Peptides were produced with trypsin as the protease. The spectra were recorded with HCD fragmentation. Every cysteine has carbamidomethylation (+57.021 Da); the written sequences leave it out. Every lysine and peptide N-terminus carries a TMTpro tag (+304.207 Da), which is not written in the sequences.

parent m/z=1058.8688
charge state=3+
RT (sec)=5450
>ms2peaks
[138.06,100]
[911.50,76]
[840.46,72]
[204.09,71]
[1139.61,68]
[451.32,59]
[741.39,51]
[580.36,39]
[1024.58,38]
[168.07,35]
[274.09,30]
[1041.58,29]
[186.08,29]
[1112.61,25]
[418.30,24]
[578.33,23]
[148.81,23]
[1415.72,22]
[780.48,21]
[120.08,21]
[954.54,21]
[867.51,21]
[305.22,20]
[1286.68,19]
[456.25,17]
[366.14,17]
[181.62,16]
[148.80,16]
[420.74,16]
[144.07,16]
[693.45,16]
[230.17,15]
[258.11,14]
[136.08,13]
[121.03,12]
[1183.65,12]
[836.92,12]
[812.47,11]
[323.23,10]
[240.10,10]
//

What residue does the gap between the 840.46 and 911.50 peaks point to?
Here the gap is 71.04, a match for alanine (A) with its residue mass of 71.04.

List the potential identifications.
LCYVALDFEQEM(ox)ATAASSSSLEK - 0.99

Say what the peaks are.
m/z 451.32: y1 +K
m/z 580.36: y2 +E
m/z 693.45: y3 +L
m/z 780.48: y4 +S
m/z 867.51: y5 +S
m/z 954.54: y6 +S
m/z 1041.58: y7 +S
m/z 1112.61: y8 +A
m/z 1183.65: y9 +A
m/z 418.30: b1 +L
m/z 578.33: b2 +C
m/z 741.39: b3 +Y
m/z 840.46: b4 +V
m/z 911.50: b5 +A
m/z 1024.58: b6 +L
m/z 1139.61: b7 +D
m/z 1286.68: b8 +F
m/z 1415.72: b9 +E
m/z 812.47: a4
m/z 240.10: internal EQ-H2O
m/z 258.11: internal EQ
m/z 120.08: imm. F
m/z 136.08: imm. Y
m/z 305.22: whole tag

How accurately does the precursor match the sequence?
The calculated m/z equals 1058.8659; accordingly, the error equals +2.8 ppm.

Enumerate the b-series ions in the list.
b1, b2, b3, b4, b5, b6, b7, b8 and b9.